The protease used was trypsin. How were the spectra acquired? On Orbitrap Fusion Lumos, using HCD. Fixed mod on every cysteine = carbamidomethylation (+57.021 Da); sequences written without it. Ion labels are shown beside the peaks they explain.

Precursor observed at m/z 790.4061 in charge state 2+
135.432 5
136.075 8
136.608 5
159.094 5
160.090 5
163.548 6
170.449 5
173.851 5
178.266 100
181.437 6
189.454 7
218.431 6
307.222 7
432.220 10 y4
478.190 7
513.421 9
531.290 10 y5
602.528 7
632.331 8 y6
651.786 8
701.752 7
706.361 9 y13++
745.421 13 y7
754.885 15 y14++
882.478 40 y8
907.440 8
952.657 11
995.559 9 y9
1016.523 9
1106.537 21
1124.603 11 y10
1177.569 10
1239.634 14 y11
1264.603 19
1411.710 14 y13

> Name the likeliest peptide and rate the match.
APTADEIHITVGEAR (confidence 99%)

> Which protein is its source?
Protein kinase C (PRKCG, A0A0A0MVI8, Papio anubis), residues 167 to 181.